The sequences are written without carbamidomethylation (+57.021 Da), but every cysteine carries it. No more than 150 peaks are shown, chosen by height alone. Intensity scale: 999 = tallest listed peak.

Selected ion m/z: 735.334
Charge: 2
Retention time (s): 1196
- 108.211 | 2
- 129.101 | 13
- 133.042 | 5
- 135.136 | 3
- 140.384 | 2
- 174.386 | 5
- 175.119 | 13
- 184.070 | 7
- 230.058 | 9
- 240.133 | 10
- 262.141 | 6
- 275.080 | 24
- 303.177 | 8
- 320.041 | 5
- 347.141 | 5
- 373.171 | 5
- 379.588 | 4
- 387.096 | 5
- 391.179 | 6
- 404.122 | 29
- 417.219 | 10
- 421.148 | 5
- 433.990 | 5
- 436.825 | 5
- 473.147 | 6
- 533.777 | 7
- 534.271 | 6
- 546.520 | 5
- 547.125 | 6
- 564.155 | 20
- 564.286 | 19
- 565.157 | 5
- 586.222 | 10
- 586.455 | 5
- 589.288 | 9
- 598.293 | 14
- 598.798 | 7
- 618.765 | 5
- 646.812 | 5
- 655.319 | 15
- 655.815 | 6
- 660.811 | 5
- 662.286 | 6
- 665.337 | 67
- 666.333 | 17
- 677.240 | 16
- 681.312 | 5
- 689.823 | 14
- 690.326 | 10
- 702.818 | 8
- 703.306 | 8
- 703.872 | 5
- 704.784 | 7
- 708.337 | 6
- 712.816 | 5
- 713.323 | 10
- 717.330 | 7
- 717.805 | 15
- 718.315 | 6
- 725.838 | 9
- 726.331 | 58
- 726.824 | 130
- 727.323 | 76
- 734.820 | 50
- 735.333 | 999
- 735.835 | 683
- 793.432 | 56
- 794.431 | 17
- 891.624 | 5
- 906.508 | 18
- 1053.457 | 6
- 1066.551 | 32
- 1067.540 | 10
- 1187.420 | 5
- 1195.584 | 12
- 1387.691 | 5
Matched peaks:
175.119,y1 +R
303.177,y2 +Q
417.219,y3 +N
564.286,y4 +F
665.337,y5 +T
793.432,y6 +K
906.508,y7 +I
1066.551,y8 +C
533.777,y8(2+)
1195.584,y9 +E
598.293,y9(2+)
655.319,y10(2+) +N
275.080,b2 +CN
404.122,b3 +E
564.155,b4 +C
677.240,b5 +I
1053.457,b8 +KTF
589.288,y9-H2O(2+)
646.812,y10-NH3(2+)
387.096,b3-NH3
547.125,b4-NH3
133.042,a1
726.331,prec-H2O(2+)
726.824,prec-NH3(2+)
735.333,prec(2+)
565.157,b4 isotope
598.798,y9(2+) isotope
655.815,y10(2+) isotope
727.323,prec-NH3(2+) isotope
735.835,prec(2+) isotope
794.431,y6 isotope
Top candidate: CNECIKTFNQR [near certain]
Modified residues: only the fixed ones; Elemental formula: C59H96N20O20S2; Monoisotopic mass: 1468.6551 Da; Explained intensity: 87%; Measured neutral mass: 1468.653 Da

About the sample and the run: Conditions of this sample: run type: standard. The method of fragmentation was HCD. Source: synthetic peptides.